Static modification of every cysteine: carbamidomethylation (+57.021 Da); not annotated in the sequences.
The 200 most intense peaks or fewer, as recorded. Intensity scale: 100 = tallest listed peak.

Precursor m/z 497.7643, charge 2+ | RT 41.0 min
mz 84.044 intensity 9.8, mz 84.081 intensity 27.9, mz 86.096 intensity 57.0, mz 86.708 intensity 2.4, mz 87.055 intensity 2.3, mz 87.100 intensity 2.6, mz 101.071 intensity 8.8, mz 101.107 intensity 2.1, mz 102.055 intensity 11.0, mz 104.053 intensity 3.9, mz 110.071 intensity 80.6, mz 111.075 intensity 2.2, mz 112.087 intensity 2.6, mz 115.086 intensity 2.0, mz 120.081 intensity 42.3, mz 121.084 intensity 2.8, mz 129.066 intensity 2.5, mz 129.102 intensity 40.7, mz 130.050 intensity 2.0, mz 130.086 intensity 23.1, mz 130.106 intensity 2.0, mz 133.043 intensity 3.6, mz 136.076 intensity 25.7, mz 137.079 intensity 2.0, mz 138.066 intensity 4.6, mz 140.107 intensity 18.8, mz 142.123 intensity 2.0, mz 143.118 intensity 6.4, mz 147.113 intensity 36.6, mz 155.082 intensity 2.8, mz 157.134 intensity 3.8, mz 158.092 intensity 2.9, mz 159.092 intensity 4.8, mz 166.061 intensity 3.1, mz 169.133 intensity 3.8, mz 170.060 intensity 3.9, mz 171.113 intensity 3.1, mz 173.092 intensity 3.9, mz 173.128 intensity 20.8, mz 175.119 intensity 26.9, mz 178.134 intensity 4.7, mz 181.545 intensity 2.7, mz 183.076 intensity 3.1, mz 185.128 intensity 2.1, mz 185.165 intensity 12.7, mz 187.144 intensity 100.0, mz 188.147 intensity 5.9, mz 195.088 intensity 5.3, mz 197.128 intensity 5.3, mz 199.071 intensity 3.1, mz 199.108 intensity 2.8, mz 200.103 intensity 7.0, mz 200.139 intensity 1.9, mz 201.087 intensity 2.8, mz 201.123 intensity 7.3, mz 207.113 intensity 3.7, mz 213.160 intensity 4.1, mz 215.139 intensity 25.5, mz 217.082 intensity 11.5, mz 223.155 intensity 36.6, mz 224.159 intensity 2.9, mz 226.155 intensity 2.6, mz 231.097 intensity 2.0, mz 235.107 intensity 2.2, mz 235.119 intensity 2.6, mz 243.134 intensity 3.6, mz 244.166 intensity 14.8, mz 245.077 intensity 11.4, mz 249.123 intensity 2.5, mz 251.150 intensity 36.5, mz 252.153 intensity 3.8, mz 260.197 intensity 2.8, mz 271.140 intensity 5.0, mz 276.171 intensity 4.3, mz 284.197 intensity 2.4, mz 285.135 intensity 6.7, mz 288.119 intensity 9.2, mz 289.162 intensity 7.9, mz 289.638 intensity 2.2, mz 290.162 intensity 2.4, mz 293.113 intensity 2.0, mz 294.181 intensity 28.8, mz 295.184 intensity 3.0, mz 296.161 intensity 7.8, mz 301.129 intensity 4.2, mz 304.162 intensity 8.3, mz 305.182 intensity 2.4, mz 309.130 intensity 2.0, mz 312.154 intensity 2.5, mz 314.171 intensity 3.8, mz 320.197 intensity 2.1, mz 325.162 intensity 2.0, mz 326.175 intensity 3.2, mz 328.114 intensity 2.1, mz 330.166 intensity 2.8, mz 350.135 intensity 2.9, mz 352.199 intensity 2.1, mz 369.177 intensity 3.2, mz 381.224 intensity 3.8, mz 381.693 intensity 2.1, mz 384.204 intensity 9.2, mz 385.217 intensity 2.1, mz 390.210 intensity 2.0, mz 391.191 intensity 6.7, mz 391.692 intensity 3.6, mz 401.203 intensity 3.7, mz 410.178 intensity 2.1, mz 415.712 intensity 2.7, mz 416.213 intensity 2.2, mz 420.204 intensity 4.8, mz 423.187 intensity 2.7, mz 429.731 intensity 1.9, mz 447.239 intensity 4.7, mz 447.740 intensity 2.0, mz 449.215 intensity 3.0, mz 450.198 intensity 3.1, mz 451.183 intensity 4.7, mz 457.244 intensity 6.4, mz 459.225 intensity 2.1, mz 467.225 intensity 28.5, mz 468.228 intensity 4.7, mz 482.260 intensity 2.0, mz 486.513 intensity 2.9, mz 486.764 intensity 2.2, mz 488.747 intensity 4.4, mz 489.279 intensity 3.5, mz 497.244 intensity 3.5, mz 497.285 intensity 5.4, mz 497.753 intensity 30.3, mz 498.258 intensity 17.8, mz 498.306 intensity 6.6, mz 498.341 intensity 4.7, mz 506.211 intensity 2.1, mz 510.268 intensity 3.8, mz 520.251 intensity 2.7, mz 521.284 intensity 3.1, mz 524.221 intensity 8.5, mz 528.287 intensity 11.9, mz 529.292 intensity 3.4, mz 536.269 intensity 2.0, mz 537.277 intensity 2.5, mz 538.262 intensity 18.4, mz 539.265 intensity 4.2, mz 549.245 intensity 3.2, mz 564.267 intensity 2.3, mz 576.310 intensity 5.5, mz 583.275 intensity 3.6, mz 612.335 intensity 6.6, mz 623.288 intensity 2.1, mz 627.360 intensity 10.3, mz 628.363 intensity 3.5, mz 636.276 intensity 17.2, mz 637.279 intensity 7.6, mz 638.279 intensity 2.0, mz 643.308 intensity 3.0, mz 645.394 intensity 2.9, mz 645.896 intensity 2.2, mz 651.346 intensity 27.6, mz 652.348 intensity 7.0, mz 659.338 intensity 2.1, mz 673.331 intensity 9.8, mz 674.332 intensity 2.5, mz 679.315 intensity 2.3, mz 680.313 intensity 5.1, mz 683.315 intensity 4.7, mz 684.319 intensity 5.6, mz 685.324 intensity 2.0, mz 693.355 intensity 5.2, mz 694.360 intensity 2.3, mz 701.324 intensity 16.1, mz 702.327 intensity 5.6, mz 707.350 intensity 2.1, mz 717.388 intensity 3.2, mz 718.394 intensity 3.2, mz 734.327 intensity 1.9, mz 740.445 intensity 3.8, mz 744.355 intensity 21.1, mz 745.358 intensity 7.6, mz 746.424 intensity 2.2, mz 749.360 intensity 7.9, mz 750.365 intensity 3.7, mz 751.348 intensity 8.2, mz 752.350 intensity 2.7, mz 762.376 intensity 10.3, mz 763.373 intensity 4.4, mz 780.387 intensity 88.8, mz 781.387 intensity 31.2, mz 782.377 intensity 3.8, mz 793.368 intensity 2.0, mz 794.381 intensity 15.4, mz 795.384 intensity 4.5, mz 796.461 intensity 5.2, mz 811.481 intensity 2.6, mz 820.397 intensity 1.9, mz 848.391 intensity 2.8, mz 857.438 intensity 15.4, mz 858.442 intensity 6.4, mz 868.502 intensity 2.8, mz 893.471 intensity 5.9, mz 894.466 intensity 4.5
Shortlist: {"TLEK[Propionyl]YER": "good"}
PTMs: propionylation on K4 | Elemental formula: C44H71N11O15 | Error: +0.9 ppm | Cleavages seen: 6 of 6 | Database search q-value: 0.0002 | Neutral mass: 993.514 Da | Stretches of unproven order: none
Matched peaks:
187.144: a2+
780.387: y5+
86.096: immonium L/I
781.387: y5+ isotope
467.225: y3+
651.346: y4+
175.119: y1+
136.076: immonium Y
215.139: b2+
102.055: immonium E
762.376: y5-H2O+
84.044: immonium E-H2O
304.162: y2+
652.348: y4+ isotope
893.471: y6+
188.147: a2+ isotope
197.128: b2-H2O+
468.228: y3+ isotope
447.239: y6++
763.373: y5-H2O+ isotope
326.175: y4++
450.198: y3-NH3+
449.215: y3-H2O+
158.092: y1-NH3+
87.100: immonium L/I isotope
112.087: immonium R-NH3
381.693: y5-H2O++
447.740: y6++ isotope
137.079: immonium Y isotope

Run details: Organisms in this study: Escherichia coli and Homo sapiens. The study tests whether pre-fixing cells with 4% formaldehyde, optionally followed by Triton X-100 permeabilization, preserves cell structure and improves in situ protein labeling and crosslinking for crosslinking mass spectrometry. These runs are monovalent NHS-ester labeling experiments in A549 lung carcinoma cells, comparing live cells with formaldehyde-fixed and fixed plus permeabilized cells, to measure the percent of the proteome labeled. Conditions of this sample: strain: A549; material: cells; treatment: no fixation; dose: 1 mM labeling reagent; time: 30 min labeling; medium: Ham's F-12K with 10% FBS. Digestion: trypsin. Instrument = Orbitrap Eclipse; fragmentation = HCD.